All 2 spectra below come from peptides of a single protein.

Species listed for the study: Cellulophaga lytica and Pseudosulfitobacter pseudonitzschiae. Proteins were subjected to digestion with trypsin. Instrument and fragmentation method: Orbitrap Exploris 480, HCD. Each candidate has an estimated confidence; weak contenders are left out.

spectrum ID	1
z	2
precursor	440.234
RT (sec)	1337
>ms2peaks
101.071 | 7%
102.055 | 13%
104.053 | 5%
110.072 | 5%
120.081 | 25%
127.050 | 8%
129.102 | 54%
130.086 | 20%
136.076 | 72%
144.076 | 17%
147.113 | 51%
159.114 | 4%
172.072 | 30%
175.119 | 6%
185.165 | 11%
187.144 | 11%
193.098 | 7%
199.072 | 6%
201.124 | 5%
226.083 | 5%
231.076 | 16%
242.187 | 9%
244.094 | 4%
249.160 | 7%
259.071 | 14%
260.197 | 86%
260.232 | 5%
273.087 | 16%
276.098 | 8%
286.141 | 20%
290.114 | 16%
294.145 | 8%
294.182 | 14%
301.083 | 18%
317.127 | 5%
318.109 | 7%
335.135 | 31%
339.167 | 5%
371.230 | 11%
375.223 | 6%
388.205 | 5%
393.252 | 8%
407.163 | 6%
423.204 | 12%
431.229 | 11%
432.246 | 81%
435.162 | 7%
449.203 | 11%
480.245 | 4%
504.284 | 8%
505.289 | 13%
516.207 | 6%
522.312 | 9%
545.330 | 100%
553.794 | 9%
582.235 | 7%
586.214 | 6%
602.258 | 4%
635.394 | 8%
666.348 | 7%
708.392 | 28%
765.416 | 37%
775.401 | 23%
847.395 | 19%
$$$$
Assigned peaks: 147.113 = y1, 260.197 = y2, 375.223 = y3, 432.246 = y4, 545.330 = y5, 708.392 = y6, 765.416 = y7, 172.072 = b2, 335.135 = b3, 129.102 = y1-H2O, 130.086 = y1-NH3, 242.187 = y2-H2O, 317.127 = b3-H2O, 318.109 = b3-NH3, 602.258 = b6-H2O, 144.076 = a2, 431.229 = precursor-H2O²⁺, 286.141 = internal-LGD, 449.203 = internal-YLGD, 136.076 = Y immonium
Proposed sequence: NGYLGDIK
Confidence: firm, 99%

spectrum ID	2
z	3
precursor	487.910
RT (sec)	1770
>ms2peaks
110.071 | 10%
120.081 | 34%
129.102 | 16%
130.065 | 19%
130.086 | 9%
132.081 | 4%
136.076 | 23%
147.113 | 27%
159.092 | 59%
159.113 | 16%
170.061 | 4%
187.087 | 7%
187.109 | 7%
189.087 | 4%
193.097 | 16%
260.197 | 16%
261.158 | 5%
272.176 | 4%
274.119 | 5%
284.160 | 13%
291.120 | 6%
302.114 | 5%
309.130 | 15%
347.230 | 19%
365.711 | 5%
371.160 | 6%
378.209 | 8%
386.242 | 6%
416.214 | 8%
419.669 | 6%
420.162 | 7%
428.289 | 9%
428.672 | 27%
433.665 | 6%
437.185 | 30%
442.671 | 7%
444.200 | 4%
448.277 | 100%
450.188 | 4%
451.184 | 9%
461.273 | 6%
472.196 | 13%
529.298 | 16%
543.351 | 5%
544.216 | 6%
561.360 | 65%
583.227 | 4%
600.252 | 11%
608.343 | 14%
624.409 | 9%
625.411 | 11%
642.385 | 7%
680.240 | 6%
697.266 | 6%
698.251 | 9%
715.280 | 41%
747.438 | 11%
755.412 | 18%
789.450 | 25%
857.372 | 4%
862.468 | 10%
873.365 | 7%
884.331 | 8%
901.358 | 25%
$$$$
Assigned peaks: 147.113 = y1, 260.197 = y2, 347.230 = y3, 448.277 = y4, 561.360 = y5, 747.438 = y6, 862.468 = y7, 309.130 = b3, 472.196 = b4, 600.252 = b5, 715.280 = b6, 901.358 = b7, 451.184 = b7²⁺, 129.102 = y1-H2O, 130.086 = y1-NH3, 543.351 = y5-H2O, 272.176 = y5-H2O²⁺, 365.711 = y6-NH3²⁺, 291.120 = b3-H2O, 583.227 = b5-NH3, 697.266 = b6-H2O, 698.251 = b6-NH3, 884.331 = b7-NH3, 442.671 = b7-NH3²⁺, 444.200 = a4, 873.365 = a7, 189.087 = internal-TS, 274.119 = internal-DW-CO, 302.114 = internal-DW, 544.216 = internal-HYQD, 110.071 = H immonium, 136.076 = Y immonium, 159.092 = W immonium
Proposed sequence: GNHYQDWITSIK
Confidence: firm, 99%
Apparently also in the isolation window: SVFIIGPDK/2 at m/z 488.28, with 187.109 = b2, 416.214 = y4, 529.298 = y5, 642.385 = y6, 789.450 = y7

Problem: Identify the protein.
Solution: Oxidoreductase domain protein (Celly_0455, F0R9G8, Cellulophaga lytica).

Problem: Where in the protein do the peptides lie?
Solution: NGYLGDIK (200-207), GNHYQDWITSIK (371-382).

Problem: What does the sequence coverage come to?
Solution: Residues covered: 20; residues in the protein: 440; coverage: 5%.